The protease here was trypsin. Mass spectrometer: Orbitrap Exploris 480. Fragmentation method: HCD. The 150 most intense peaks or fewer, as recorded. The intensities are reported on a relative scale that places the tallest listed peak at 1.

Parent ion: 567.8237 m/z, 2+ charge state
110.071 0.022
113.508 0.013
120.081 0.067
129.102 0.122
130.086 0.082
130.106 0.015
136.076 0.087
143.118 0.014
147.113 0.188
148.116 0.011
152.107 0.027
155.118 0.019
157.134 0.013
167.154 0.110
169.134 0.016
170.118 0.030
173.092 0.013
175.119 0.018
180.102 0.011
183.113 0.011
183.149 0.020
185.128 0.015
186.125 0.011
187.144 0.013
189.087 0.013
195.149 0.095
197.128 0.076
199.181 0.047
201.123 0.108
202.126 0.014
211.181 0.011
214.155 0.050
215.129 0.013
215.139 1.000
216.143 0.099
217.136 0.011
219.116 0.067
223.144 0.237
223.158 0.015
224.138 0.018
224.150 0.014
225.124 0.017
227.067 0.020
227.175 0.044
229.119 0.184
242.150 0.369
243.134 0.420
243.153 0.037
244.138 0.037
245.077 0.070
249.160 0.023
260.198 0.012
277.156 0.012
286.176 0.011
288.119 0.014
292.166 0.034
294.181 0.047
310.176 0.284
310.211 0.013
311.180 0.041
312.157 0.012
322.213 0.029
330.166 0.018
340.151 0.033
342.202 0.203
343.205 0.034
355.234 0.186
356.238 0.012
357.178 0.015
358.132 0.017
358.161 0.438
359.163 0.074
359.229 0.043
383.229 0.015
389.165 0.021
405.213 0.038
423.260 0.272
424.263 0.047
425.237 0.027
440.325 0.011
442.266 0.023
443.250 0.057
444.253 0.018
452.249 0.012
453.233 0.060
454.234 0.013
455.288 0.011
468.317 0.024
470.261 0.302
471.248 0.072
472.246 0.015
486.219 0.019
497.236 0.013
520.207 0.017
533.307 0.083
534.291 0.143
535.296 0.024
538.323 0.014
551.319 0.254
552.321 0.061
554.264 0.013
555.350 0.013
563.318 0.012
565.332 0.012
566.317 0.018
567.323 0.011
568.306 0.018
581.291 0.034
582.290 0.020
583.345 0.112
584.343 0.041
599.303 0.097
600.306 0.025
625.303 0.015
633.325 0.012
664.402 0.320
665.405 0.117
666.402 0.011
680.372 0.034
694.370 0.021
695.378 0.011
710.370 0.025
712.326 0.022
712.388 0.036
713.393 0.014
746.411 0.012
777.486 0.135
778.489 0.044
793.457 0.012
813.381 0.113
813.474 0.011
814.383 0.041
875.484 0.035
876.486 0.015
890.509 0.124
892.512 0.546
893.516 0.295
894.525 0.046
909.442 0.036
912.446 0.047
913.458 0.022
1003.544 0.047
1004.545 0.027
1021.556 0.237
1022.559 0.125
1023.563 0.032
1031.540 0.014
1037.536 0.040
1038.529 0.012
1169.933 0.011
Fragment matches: y1 +K (147.113); y2 +Y (310.176); y3 +I (423.260); y4 +Q (551.319); y5 +I (664.402); y6 +I (777.486); y7 +D (892.512); y8 +E (1021.556); b2 +LE (243.134); b3 +D (358.161); b4 +I (471.248); b6 +IQ (712.388); y1-H2O (129.102); y1-NH3 (130.086); y2-H2O (292.166); y4-H2O (533.307); y4-NH3 (534.291); y7-NH3 (875.484); y8-H2O (1003.544); b2-H2O (225.124); b3-H2O (340.151); b4-H2O (453.233); b6-H2O (694.370); a2 (215.139); a3 (330.166); a4 (443.250); int(II-CO) (199.181); int(DI-CO) (201.123); int(IQ-CO) (214.155); int(ED-H2O) (227.067); int(II) (227.175); int(DI) (229.119); int(IQ) (242.150); int(ED) (245.077); int(IY-CO) (249.160); int(IY) (277.156); int(DII) (342.202); int(IIQ) (355.234); int(QIY) (405.213); int(IIQI) (468.317); int(DIIQ) (470.261); Y immonium (136.076); y1-H2O M+1 (130.106); y1 M+1 (148.116); int(DI-CO) M+1 (202.126); a2 M+1 (216.143); int(IQ) M+1 (243.153); b2 M+1 (244.138); y2 M+1 (311.180); int(DII) M+1 (343.205); int(IIQ) M+1 (356.238); b3 M+1 (359.163); y3 M+1 (424.263); a4 M+1 (444.253); b4-H2O M+1 (454.234); y4-NH3 M+1 (535.296); y4 M+1 (552.321); y5 M+1 (665.405); b6-H2O M+1 (695.378); b6 M+1 (713.393); y6 M+1 (778.489); y7-NH3 M+1 (876.486); y7 M+1 (893.516); y7 M+2 (894.525); y8-H2O M+1 (1004.545); y8 M+1 (1022.559); y8 M+2 (1023.563)
Rank 1: LEDIIQIYK
Estimated probability: 99%
PTMs: none | Chemical formula: C53H87N11O16 | Theoretical neutral mass: 1133.6332 Da | Cleavages seen: 8 of 8 | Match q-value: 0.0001